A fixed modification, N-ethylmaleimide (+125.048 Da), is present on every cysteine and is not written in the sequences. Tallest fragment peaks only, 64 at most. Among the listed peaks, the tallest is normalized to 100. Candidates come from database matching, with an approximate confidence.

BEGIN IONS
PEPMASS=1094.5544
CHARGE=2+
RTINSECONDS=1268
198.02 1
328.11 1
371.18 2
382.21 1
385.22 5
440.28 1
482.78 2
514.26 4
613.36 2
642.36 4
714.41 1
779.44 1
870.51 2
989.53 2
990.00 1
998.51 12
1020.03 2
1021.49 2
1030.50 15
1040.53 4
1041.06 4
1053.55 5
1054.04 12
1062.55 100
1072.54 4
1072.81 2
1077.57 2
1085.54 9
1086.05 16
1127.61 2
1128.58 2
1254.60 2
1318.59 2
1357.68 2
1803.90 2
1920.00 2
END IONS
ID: IRDEM[Oxidation]VATEQERTPLQQK [90%]
PTMs: oxidation on M5
Chemical formula: C90H154N28O33S
Theoretical neutral mass: 2187.0954 Da
Mass error: -0.5 ppm
Cleavages seen: 8 of 17
Measured neutral mass: 2187.094 Da
Order not fixed by the main ion series: I1-D3, M5-A7, T8-E9, Q10-E11, P14-Q17
Fragment assignments: 385.22 is b3 | 514.26 is b4 | 613.36 is y5 | 714.41 is y6 | 870.51 is y7 | 1021.49 is b17 2+ | 1062.55 is p-CH4SO 2+ | 1085.54 is p-H2O 2+ | 1086.05 is p-NH3 2+ | 1127.61 is y9 | 1254.60 is b11-CH4SO | 1318.59 is b11 | 1357.68 is y11 | 1803.90 is y15

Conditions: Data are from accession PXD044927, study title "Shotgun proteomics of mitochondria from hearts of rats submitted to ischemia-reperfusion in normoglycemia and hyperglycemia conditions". The sample was obtained from Rattus norvegicus. Experimental condition: material: cardiac mitochondria; treatment: ex vivo ischemia-reperfusion; medium: hyperglycemic Krebs-Henseleit buffer. The sample was digested using trypsin. Instrument used: Q Exactive HF.